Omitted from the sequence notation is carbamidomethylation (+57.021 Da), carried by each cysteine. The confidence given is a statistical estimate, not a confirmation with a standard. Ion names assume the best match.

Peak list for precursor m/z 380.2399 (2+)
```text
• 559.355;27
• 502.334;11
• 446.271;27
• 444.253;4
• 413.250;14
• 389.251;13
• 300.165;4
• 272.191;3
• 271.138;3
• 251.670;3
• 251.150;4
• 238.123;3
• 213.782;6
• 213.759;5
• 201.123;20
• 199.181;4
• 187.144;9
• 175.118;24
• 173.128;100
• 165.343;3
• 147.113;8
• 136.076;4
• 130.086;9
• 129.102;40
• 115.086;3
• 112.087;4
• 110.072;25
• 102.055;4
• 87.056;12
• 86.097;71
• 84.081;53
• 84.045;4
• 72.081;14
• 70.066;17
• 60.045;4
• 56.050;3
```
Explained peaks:
y1: 147.113
y4: 446.271
y5: 559.355
b2: 201.123
y1-H2O: 129.102
y1-NH3: 130.086
y3-H2O: 300.165
a2: 173.128
internal-IKGN: 413.250
V immonium: 72.081
K-NH3 immonium: 84.081
L/I immonium: 86.097
N immonium: 87.056
Best match: TVIKGNK
Match confidence: toss-up, 50%
Other possibilities: SLIGAK[Carbamyl]K [long shot, 10%]
The fragments do not clearly separate these candidates.
Measured neutral mass: 758.465 Da

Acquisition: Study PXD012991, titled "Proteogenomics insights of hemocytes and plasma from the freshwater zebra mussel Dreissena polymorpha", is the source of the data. The biological material was derived from Dreissena polymorpha. The digest was prepared with trypsin. Spectra were acquired on Q Exactive.